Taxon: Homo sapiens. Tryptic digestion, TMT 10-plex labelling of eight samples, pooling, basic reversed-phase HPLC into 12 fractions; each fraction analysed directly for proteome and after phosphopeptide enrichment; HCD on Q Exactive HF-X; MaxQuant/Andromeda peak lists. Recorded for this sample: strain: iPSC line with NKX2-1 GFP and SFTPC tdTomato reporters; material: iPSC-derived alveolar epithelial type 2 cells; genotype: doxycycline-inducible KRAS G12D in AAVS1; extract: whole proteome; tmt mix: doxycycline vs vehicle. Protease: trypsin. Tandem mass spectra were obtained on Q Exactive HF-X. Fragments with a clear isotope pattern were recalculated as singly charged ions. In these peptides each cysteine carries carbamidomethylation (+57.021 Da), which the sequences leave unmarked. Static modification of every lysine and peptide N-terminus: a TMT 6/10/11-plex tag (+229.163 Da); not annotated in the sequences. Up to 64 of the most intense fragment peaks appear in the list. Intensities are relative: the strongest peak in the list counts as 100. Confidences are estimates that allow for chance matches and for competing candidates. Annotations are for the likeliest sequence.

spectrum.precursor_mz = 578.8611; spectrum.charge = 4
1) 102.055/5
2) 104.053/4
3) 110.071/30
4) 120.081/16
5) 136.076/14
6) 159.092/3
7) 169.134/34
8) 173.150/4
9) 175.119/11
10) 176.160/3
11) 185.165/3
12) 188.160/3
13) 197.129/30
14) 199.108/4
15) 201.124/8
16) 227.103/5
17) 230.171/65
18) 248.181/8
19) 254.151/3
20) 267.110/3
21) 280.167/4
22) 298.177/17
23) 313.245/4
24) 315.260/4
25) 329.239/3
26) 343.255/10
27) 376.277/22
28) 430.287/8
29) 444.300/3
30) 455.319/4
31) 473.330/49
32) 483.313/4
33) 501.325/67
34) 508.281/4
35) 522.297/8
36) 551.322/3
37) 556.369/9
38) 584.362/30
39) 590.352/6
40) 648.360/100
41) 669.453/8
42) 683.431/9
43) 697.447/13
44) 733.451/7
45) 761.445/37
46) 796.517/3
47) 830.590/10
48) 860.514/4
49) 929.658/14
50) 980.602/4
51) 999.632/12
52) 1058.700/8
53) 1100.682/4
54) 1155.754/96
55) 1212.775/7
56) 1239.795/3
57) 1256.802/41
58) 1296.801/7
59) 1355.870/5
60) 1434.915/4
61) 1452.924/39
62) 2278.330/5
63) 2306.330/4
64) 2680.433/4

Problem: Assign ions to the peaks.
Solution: 102.055 = imm. E, 104.053 = imm. M, 169.134 = int VP-CO, 197.129 = int VP, 199.108 = int TP, 201.124 = int VT, 227.103 = int PE, 230.171 = intact tag, 280.167 = int PVT-H2O, 298.177 = int PVT, 315.260 = a1, 343.255 = b1, 376.277 = y1, 430.287 = b2, 455.319 = y2-H2O, 473.330 = y2, 483.313 = b3-H2O, 501.325 = b3, 584.362 = b4-CH4SO, 648.360 = b4, 683.431 = int PEVK, 697.447 = b5-CH4SO, 733.451 = a5, 761.445 = b5, 796.517 = b6-CH4SO, 830.590 = y3, 860.514 = b6, 929.658 = y4, 1058.700 = y5, 1155.754 = y6, 1256.802 = y7, 1355.870 = y8, 1434.915 = y9-H2O, 1452.924 = y9

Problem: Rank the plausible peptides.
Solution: LSAM(ox)LVPVTPEVKPK
Estimated confidence: confident, 99%

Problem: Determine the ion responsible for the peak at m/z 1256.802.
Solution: The signal at m/z 1256.802 is annotated y7: the last 7 residues (TPEVKPK), charge 1+.

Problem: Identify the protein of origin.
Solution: High mobility group nucleosome-binding domain-containing protein 5 (HMGN5, P82970), residues 23 to 37.

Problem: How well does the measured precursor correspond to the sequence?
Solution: The error is -0.2 ppm, given a calculated m/z of 578.8612.

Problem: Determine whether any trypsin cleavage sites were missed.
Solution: Missed sites: 0.